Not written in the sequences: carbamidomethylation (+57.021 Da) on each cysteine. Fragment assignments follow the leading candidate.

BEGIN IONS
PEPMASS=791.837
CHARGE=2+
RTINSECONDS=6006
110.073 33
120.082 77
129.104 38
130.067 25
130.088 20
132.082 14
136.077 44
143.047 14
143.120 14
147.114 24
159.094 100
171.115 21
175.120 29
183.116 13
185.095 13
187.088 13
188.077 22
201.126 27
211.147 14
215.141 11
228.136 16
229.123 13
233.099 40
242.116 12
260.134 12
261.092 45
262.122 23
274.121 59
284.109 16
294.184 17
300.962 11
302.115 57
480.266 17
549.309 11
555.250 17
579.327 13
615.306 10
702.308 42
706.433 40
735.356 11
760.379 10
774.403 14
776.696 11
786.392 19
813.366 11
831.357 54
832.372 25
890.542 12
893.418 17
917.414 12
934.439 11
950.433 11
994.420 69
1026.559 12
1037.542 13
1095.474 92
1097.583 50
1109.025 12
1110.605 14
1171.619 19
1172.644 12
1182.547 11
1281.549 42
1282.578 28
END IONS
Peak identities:
| m/z | ion |
|---|---|
| 159.094 | imm. W |
| 1095.474 | y8 |
| 120.082 | imm. F |
| 994.420 | y7 |
| 274.121 | a2 |
| 302.115 | b2 |
| 831.357 | y6 |
| 136.077 | imm. Y |
| 1281.549 | y9 |
| 702.308 | y5 |
| 175.120 | y1 |
| 555.250 | y4 |
| 284.109 | b2-H2O |
Leading candidate: DWWTYEFCYGR 99%
Formula: C75H91N17O20S
Explained intensity: 43%
Residues whose order the peaks leave open: D1-W2, C8-G10

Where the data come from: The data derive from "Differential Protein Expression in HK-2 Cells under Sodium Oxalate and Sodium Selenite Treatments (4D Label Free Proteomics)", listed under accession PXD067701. The material is from Homo sapiens. The proteins were cleaved with trypsin. Peptides were fragmented with HCD and the spectra were recorded on Q Exactive.